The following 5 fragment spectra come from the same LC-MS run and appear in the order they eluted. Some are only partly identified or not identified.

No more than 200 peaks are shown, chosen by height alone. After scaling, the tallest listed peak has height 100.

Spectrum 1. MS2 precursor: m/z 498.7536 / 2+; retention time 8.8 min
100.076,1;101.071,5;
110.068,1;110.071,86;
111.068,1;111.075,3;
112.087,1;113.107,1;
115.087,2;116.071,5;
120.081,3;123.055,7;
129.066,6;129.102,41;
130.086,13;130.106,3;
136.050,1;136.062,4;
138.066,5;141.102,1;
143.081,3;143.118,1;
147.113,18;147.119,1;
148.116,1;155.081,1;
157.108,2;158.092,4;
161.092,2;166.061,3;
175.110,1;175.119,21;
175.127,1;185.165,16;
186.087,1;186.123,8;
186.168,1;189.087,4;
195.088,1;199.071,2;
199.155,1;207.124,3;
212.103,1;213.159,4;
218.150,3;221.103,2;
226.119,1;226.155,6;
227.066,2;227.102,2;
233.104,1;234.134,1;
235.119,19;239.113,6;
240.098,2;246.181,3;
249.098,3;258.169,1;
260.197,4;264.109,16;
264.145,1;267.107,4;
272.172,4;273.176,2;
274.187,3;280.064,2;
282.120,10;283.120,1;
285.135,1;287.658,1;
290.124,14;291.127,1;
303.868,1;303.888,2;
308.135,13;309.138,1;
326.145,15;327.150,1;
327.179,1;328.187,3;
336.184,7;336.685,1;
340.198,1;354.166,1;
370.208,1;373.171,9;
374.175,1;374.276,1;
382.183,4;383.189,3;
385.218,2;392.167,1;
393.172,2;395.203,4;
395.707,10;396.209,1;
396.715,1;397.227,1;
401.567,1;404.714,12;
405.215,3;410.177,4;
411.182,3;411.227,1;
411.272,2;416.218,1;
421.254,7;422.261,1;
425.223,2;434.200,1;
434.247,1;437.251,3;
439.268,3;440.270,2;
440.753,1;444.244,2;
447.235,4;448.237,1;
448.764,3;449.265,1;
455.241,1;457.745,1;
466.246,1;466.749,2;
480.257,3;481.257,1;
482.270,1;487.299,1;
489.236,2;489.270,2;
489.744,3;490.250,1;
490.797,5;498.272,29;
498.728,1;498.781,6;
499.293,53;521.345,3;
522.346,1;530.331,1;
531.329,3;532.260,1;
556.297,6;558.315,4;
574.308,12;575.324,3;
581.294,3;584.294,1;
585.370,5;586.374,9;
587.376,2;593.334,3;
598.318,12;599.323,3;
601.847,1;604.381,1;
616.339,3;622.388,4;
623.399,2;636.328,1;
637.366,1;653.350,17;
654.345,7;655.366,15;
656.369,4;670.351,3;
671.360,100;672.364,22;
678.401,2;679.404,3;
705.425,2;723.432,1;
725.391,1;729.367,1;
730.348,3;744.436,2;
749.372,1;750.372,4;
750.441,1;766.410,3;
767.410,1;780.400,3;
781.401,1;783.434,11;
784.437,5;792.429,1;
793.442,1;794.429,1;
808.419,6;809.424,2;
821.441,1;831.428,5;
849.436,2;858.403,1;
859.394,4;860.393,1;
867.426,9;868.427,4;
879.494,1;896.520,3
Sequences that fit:
1. STHPH[Oxidation]FVR (low)
2. STHP[Oxidation]HFVR (very low)
Too few site-determining ions to place the modification firmly.
Ion assignments (top candidate):
110.071	Imm-H
111.075	Imm-H isotope
112.087	Imm-R-NH3
120.081	Imm-F
157.108	y1-H2O
158.092	y1-NH3
161.092	a2
175.119	y1
189.087	b2
212.103	b4^2+
274.187	y2
287.658	y4^2+
308.135	b3-H2O
309.138	b3-H2O isotope
326.145	b3
327.150	b3 isotope
336.184	y5^2+
336.685	y5^2+ isotope
404.714	y6^2+
405.215	y6^2+ isotope
421.254	y3
422.261	y3 isotope
455.241	y7^2+
489.744	prec-H2O^2+
490.250	prec-H2O^2+ isotope
556.297	y4-H2O
574.308	y4
671.360	y5
672.364	y5 isotope
808.419	y6
809.424	y6 isotope

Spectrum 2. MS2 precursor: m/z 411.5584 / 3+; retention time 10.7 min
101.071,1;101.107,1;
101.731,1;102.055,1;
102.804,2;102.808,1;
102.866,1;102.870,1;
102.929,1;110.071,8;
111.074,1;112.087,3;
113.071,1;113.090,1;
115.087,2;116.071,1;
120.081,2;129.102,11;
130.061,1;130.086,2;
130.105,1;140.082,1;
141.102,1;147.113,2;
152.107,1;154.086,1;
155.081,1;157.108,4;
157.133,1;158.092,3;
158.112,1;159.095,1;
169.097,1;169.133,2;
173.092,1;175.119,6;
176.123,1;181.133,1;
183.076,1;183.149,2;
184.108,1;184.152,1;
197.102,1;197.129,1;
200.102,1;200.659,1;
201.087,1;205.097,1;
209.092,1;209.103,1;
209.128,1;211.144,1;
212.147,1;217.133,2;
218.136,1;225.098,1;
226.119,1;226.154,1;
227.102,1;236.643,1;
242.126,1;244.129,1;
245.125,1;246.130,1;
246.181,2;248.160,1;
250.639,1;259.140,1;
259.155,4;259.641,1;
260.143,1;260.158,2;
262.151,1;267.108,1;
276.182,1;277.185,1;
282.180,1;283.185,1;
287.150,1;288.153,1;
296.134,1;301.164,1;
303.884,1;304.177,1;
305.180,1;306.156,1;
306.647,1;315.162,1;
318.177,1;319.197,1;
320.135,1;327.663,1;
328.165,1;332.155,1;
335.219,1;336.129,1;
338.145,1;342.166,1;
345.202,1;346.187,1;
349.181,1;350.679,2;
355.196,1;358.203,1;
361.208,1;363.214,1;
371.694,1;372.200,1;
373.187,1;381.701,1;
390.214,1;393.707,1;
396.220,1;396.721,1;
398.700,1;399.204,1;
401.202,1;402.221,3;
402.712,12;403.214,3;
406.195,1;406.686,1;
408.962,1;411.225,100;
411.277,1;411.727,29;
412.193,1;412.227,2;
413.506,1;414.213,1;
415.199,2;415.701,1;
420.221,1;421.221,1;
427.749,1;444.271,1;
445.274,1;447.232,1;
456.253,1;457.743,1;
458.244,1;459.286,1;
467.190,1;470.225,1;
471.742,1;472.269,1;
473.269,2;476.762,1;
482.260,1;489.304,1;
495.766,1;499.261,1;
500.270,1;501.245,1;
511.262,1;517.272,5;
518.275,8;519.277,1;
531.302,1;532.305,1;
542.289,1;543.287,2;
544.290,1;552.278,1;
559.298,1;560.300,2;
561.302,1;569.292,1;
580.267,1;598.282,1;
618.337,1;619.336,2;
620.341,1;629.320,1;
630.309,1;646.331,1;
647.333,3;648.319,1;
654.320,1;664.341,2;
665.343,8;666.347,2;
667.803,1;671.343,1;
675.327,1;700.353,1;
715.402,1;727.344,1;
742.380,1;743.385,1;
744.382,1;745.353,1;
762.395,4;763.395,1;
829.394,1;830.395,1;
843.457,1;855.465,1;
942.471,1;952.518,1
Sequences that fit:
1. NKFGAPQ[Deamidated]KDVK (medium)
Ion assignments:
101.107	Imm-K
113.071	b2-H2O^2+
120.081	Imm-F
129.102	y1-H2O
130.086	y1-NH3
130.105	y1-H2O isotope
147.113	y1
226.119	b2-NH3
236.643	y4-NH3^2+
246.181	y2
250.639	b5-H2O^2+
259.641	b5^2+
260.143	b5^2+ isotope
301.164	y5-NH3^2+
358.203	y6^2+
361.208	y3
372.200	b3-H2O
373.187	b3-NH3
390.214	b3
447.232	b4
472.269	y4-NH3
489.304	y4
495.766	y9^2+
500.270	b5-H2O
501.245	b5-NH3
518.275	b5
519.277	b5 isotope
618.337	y5
715.402	y6
727.344	b7-NH3
744.382	b7
843.457	y8

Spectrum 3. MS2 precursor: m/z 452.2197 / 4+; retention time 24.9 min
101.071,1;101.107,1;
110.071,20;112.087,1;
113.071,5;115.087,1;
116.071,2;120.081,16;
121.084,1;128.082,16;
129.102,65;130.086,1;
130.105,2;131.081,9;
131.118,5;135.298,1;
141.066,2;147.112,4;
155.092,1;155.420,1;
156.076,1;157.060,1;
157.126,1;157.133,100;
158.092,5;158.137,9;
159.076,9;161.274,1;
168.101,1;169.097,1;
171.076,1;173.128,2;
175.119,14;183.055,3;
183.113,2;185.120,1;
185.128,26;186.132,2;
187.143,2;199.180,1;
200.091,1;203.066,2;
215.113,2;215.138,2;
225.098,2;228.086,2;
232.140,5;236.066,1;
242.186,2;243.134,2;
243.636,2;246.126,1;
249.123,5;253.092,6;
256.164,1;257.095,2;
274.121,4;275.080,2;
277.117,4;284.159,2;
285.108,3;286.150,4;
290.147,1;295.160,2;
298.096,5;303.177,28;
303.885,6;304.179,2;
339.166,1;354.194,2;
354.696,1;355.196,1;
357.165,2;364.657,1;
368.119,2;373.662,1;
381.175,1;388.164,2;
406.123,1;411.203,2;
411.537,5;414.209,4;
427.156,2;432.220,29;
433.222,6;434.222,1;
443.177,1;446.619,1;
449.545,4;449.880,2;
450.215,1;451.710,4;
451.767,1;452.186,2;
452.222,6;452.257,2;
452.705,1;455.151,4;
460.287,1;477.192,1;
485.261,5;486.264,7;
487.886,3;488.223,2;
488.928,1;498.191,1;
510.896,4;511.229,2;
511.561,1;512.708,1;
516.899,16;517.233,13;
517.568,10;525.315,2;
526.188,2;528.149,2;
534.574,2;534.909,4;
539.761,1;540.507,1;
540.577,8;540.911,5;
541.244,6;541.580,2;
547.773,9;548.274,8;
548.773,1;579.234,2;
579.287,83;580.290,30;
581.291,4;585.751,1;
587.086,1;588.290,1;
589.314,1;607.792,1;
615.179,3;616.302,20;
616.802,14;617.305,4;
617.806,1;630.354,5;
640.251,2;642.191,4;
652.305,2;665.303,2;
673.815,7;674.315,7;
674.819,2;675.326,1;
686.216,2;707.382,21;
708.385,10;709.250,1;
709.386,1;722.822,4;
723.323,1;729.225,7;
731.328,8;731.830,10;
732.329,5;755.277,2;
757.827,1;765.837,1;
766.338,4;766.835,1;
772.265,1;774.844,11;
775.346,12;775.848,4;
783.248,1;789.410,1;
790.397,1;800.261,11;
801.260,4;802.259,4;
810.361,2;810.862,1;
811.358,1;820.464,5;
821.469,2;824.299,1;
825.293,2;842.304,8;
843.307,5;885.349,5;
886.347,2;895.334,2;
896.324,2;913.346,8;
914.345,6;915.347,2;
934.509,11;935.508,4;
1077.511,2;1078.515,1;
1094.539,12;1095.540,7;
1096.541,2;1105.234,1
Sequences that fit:
1. ALASDDHC[Carbamidomethyl]NLKFEAGR at M+2 (high)
Explained intensity: 70%
Backbone bonds with an ion: 14 of 15
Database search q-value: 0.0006
Order taken from the database: A1-L2
Ion assignments:
101.107	Imm-K
110.071	Imm-H
112.087	Imm-R-NH3
120.081	Imm-F
121.084	Imm-F isotope
131.081	int. AS-CO
141.066	int. AS-H2O
157.133	a2
158.092	y1-NH3
158.137	a2 isotope
159.076	int. AS
175.119	y1
185.128	b2
186.132	b2 isotope
203.066	int. SD
215.113	y2-NH3
225.098	int. DH-CO
232.140	y2
242.186	int. LK
249.123	int. FE-CO
253.092	int. DH
256.164	b3
275.080	int. C[Carbamidomethyl]N
277.117	int. FE
286.150	y3-NH3
290.147	y5^2+
298.096	int. HC[Carbamidomethyl]
303.177	y3
304.179	y3 isotope
354.194	y6^2+
354.696	y6^2+ isotope
355.196	y6^2+ 2nd isotope
368.119	int. DDH
388.164	int. C[Carbamidomethyl]NL
411.203	y10^3+
411.537	y10^3+ isotope
414.209	y4-H2O
432.220	y4
433.222	y4 isotope
434.222	y4 2nd isotope
449.545	y11^3+
449.880	y11^3+ isotope
450.215	y11^3+ 2nd isotope
455.151	int. SDDH
487.886	y12^3+
488.223	y12^3+ isotope
516.899	y13^3+
517.233	y13^3+ isotope
517.568	y13^3+ 2nd isotope
528.149	int. DDHC[Carbamidomethyl]
540.577	y14^3+
540.911	y14^3+ isotope
541.244	y14^3+ 2nd isotope
541.580	y14^3+ 3rd isotope
547.773	y9^2+
548.274	y9^2+ isotope
548.773	y9^2+ 2nd isotope
579.287	y5
580.290	y5 isotope
581.291	y5 2nd isotope
607.792	y10-NH3^2+
616.302	y10^2+
616.802	y10^2+ isotope
617.305	y10^2+ 2nd isotope
617.806	y10^2+ 3rd isotope
665.303	y11-NH3^2+
673.815	y11^2+
674.315	y11^2+ isotope
674.819	y11^2+ 2nd isotope
675.326	y11^2+ 3rd isotope
707.382	y6
708.385	y6 isotope
709.386	y6 2nd isotope
722.822	y12-NH3^2+
723.323	y12-NH3^2+ isotope
731.328	y12^2+
731.830	y12^2+ isotope
732.329	y12^2+ 2nd isotope
765.837	y13-H2O^2+
766.338	y13-NH3^2+
766.835	y13-NH3^2+ isotope
774.844	y13^2+
775.346	y13^2+ isotope
775.848	y13^2+ 2nd isotope
810.361	y14^2+
810.862	y14^2+ isotope
811.358	y14^2+ 2nd isotope
820.464	y7
821.469	y7 isotope
934.509	y8
935.508	y8 isotope
1077.511	y9-NH3
1078.515	y9-NH3 isotope
1094.539	y9
1095.540	y9 isotope
1096.541	y9 2nd isotope

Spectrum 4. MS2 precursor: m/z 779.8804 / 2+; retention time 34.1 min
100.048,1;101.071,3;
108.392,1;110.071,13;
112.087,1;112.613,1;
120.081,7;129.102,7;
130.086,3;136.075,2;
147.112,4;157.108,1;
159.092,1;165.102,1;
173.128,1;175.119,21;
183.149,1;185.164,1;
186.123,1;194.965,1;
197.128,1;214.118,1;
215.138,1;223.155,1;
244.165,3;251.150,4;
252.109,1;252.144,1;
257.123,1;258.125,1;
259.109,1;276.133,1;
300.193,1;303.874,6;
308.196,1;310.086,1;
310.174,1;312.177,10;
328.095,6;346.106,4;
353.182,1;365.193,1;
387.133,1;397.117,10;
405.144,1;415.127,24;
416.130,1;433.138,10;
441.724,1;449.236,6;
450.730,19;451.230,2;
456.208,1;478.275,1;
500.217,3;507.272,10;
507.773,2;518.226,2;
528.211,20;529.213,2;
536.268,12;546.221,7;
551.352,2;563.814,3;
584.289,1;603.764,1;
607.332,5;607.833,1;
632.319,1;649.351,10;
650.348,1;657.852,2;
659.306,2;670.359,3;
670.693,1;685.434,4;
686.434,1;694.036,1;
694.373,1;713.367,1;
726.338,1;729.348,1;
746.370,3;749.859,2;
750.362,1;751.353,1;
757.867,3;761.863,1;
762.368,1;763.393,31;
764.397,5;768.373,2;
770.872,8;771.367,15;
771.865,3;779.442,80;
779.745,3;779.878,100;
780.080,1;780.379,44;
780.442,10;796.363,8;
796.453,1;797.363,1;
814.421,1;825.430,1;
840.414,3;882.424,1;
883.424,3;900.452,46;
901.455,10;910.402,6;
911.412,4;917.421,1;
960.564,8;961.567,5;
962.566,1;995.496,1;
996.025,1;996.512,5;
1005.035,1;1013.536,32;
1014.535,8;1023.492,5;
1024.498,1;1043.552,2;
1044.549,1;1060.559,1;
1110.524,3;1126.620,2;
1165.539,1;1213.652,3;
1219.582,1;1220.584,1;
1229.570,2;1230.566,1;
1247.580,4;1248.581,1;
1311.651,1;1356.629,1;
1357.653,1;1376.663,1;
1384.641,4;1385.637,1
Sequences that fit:
1. C[Pyro-carbamidomethyl]TTSILHNLSHHR (medium)
Ion assignments:
110.071	Imm-H
112.087	Imm-R-NH3
157.108	y1-H2O
175.119	y1
223.155	int. LH-CO
251.150	int. LH
252.109	int. HN
312.177	y2
328.095	b3-H2O
346.106	b3
365.193	int. LHN
405.144	a4
415.127	b4-H2O
416.130	b4-H2O isotope
433.138	b4
441.724	y7-H2O^2+
449.236	y3
450.730	y7^2+
451.230	y7^2+ isotope
478.275	int. ILHN
507.272	y8^2+
507.773	y8^2+ isotope
518.226	a5
528.211	b5-H2O
529.213	b5-H2O isotope
536.268	y4
546.221	b5
563.814	y9^2+
607.332	y10^2+
607.833	y10^2+ isotope
632.319	y5-NH3
649.351	y5
657.852	y11^2+
659.306	b6
746.370	y6-NH3
763.393	y6
764.397	y6 isotope
768.373	a7
770.872	prec-H2O^2+
771.367	prec-NH3^2+
771.865	prec-NH3^2+ isotope
779.878	prec^2+
780.379	prec^2+ isotope
796.363	b7
797.363	b7 isotope
883.424	y7-NH3
900.452	y7
901.455	y7 isotope
910.402	b8
911.412	b8 isotope
995.496	a9
996.512	y8-NH3
1013.536	y8
1014.535	y8 isotope
1023.492	b9
1024.498	b9 isotope
1110.524	b10
1126.620	y9
1213.652	y10
1219.582	a11
1220.584	a11 isotope
1229.570	b11-H2O
1230.566	b11-H2O isotope
1247.580	b11
1248.581	b11 isotope
1384.641	b12
1385.637	b12 isotope

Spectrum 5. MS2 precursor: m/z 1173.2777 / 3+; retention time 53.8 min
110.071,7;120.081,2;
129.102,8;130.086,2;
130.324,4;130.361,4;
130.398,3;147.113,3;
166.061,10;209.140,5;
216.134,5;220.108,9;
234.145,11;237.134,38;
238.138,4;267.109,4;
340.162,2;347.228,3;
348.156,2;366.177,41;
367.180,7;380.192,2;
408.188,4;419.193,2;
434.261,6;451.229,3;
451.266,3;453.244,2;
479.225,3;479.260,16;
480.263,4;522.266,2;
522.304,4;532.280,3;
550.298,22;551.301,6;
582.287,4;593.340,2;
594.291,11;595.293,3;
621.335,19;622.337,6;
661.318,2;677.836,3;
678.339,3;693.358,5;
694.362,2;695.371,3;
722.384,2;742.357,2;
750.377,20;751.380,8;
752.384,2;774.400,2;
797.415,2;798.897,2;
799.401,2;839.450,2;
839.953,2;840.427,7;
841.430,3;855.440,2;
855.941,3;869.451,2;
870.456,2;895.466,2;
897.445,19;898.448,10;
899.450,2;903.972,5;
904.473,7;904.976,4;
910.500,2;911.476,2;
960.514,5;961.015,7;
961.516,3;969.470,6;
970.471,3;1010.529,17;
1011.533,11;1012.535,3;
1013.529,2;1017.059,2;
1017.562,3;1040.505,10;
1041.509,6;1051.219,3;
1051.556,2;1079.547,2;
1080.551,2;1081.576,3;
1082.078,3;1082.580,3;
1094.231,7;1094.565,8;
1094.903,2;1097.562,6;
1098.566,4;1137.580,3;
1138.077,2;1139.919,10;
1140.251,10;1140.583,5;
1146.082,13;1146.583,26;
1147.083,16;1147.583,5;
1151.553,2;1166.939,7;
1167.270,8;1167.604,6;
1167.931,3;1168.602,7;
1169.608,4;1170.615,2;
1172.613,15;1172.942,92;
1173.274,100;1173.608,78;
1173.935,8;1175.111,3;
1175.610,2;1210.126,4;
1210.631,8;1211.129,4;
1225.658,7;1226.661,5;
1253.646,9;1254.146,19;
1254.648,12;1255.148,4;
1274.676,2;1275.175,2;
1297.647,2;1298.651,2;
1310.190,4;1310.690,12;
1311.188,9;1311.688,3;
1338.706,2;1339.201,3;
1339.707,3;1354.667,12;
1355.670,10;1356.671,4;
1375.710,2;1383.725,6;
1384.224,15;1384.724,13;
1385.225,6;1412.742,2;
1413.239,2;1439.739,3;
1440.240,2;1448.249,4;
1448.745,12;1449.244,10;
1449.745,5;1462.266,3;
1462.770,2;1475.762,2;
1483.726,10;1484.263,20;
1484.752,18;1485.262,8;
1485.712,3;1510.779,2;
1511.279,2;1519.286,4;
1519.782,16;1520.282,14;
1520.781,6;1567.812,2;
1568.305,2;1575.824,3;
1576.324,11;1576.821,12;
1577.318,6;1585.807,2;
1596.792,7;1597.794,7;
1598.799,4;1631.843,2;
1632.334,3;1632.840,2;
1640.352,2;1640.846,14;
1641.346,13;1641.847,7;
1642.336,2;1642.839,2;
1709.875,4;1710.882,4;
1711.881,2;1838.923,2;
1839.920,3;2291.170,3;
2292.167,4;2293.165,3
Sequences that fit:
1. VHELAAEFISKPQNLEILEGEKAEFVC[Carbamidomethyl]SISK at M+2 (high)
Explained intensity: 86%
Backbone bonds with an ion: 26 of 30
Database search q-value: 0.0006
Order taken from the database: V1-H2, P12-L15
Ion assignments:
110.071	Imm-H
120.081	Imm-F
129.102	y1-H2O
130.086	y1-NH3
147.113	y1
209.140	a2
216.134	y2-H2O
234.145	y2
237.134	b2
238.138	b2 isotope
267.109	int. HE
340.162	int. PQN
347.228	y3
348.156	int. AEF
366.177	b3
367.180	b3 isotope
380.192	int. HEL
419.193	int. AAEF
434.261	y4
451.229	int. HELA
451.266	a4
453.244	int. PQNL
479.260	b4
480.263	b4 isotope
522.304	a5
550.298	b5
551.301	b5 isotope
582.287	int. PQNLE
593.340	a6
594.291	y5
595.293	y5 isotope
621.335	b6
622.337	b6 isotope
677.836	y12^2+
678.339	y12^2+ isotope
693.358	y6
694.362	y6 isotope
695.371	int. PQNLEI
722.384	a7
742.357	y13^2+
750.377	b7
751.380	b7 isotope
752.384	b7 2nd isotope
774.400	b14-NH3^2+
798.897	y14^2+
799.401	y14^2+ isotope
839.450	b15^2+
839.953	b15^2+ isotope
840.427	y7
841.430	y7 isotope
855.440	y15^2+
855.941	y15^2+ isotope
869.451	a8
870.456	a8 isotope
895.466	b16-NH3^2+
897.445	b8
898.448	b8 isotope
899.450	b8 2nd isotope
903.972	b16^2+
904.473	b16^2+ isotope
904.976	b16^2+ 2nd isotope
960.514	b17^2+
961.015	b17^2+ isotope
961.516	b17^2+ 2nd isotope
969.470	y8
970.471	y8 isotope
1010.529	b9
1011.533	b9 isotope
1012.535	b9 2nd isotope
1017.059	b18^2+
1017.562	b18^2+ isotope
1040.505	y9
1041.509	y9 isotope
1079.547	b10-H2O
1080.551	b10-H2O isotope
1081.576	b19^2+
1082.078	b19^2+ isotope
1082.580	b19^2+ 2nd isotope
1097.562	b10
1098.566	b10 isotope
1146.082	y20^2+
1146.583	y20^2+ isotope
1147.083	y20^2+ 2nd isotope
1147.583	y20^2+ 3rd isotope
1166.939	prec-NH3^3+
1167.270	prec-NH3^3+ isotope
1167.604	prec-NH3^3+ 2nd isotope
1167.931	prec-NH3^3+ 3rd isotope
1168.602	y10
1169.608	y10 isotope
1170.615	y10 2nd isotope
1172.613	prec^3+
1172.942	prec^3+ isotope
1173.274	prec^3+ 2nd isotope
1173.608	prec^3+ 3rd isotope
1210.126	y21^2+
1210.631	y21^2+ isotope
1211.129	y21^2+ 2nd isotope
1225.658	b11
1226.661	b11 isotope
1253.646	y22^2+
1254.146	y22^2+ isotope
1254.648	y22^2+ 2nd isotope
1255.148	y22^2+ 3rd isotope
1297.647	y11
1298.651	y11 isotope
1310.190	y23^2+
1310.690	y23^2+ isotope
1311.188	y23^2+ 2nd isotope
1311.688	y23^2+ 3rd isotope
1338.706	b24^2+
1339.201	b24^2+ isotope
1339.707	b24^2+ 2nd isotope
1354.667	y12
1355.670	y12 isotope
1356.671	y12 2nd isotope
1383.725	y24^2+
1384.224	y24^2+ isotope
1384.724	y24^2+ 2nd isotope
1385.225	y24^2+ 3rd isotope
1439.739	y25-NH3^2+
1440.240	y25-NH3^2+ isotope
1448.249	y25^2+
1448.745	y25^2+ isotope
1449.244	y25^2+ 2nd isotope
1449.745	y25^2+ 3rd isotope
1510.779	y27-NH3^2+
1511.279	y27-NH3^2+ isotope
1519.286	y27^2+
1519.782	y27^2+ isotope
1520.282	y27^2+ 2nd isotope
1520.781	y27^2+ 3rd isotope
1575.824	y28^2+
1576.324	y28^2+ isotope
1576.821	y28^2+ 2nd isotope
1577.318	y28^2+ 3rd isotope
1596.792	y14
1597.794	y14 isotope
1598.799	y14 2nd isotope
1631.843	y29-NH3^2+
1632.334	y29-NH3^2+ isotope
1632.840	y29-NH3^2+ 2nd isotope
1640.352	y29^2+
1640.846	y29^2+ isotope
1641.346	y29^2+ 2nd isotope
1641.847	y29^2+ 3rd isotope
1709.875	y15
1710.882	y15 isotope
1711.881	y15 2nd isotope
1838.923	y16
1839.920	y16 isotope
2291.170	y20
2292.167	y20 isotope
2293.165	y20 2nd isotope

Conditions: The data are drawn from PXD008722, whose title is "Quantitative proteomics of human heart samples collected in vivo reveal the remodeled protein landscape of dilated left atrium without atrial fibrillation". Organism(s): Homo sapiens. Sample details: material: right atrium biopsy; clinical group: mitral valve regurgitation; fraction: 4. Proteolytic enzyme: trypsin. Acquisition details: instrument Q Exactive, fragmentation HCD.